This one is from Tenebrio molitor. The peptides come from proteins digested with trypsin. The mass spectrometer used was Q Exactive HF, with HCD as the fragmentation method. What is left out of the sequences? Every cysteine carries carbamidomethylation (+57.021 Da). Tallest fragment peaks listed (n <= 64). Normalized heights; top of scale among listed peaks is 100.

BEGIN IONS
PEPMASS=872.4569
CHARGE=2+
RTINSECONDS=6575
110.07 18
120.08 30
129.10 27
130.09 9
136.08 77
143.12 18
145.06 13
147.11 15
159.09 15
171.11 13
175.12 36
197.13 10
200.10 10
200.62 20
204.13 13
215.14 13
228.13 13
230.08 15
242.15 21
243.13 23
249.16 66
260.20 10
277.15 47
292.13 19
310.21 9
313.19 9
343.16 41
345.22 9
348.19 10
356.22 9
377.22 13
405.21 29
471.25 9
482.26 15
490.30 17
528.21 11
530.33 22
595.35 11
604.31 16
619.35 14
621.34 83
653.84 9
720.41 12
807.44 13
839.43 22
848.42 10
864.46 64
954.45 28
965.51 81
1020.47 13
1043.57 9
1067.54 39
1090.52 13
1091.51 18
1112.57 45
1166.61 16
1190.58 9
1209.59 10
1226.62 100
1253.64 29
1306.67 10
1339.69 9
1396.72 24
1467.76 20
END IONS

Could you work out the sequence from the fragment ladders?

Precursor neutral mass is 1742.899 Da (m/z 872.4569, charge state 2+).

y ladder, read from the C-terminal end, beginning with water plus a proton (19.018):
y1 175.12: +156.10 = R
y 621.34: +446.22 = an open gap
y 720.41: +99.07 = V
y 807.44: +87.03 = S
y 864.46: +57.02 = G
y 965.51: +101.05 = T
y 1112.57: +147.06 = F
y 1226.62: +114.05 = N
y 1396.72: +170.10 = a gap that may be A + V, or G + L/I (this step gives no order)
y 1467.76: +71.04 = A
From the end of the y ladder to the whole peptide (MH+): 276.15 = a gap that may be L/I + Y (this step gives no order)

From the N-terminus, the b series, with one proton (1.007) as its origin:
b2 277.15: +276.14 = a gap that may be L/I + Y (this step gives no order)
b3 348.19: +71.04 = A
b4 405.21: +57.02 = G

Given the precursor mass, the b ion at 405.21 and the y ion at 1226.62 break bonds that are 113.08 apart: L/I

That gives (276.14 Da)AGLNFTGSV(446.22 Da)R; these steps do not settle the rest. Read L as L or I.

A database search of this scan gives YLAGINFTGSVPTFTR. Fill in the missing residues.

YL accounts for the 276.14 gap (calc. 276.147).
PTFT accounts for the 446.22 gap (calc. 446.217).
The peptide's calculated mass is 1742.899 Da.

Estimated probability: 0.99
Assigned peaks:
m/z 1226.62: y11+
m/z 621.34: y5+
m/z 965.51: y9+
m/z 136.08: immonium Y
m/z 249.16: a2+
m/z 864.46: y8+
m/z 277.15: b2+
m/z 1112.57: y10+
m/z 175.12: y1+
m/z 120.08: immonium F
m/z 405.21: b4+
m/z 1396.72: y13+
m/z 242.15: internal LAG
m/z 1467.76: y14+
m/z 143.12: internal GI-CO
m/z 604.31: y5-NH3+
m/z 228.13: internal IN
m/z 145.06: internal GS
m/z 377.22: a4+
m/z 171.11: internal GI
m/z 807.44: y7+
m/z 720.41: y6+
m/z 348.19: b3+
m/z 1209.59: y11-NH3+
m/z 197.13: internal VP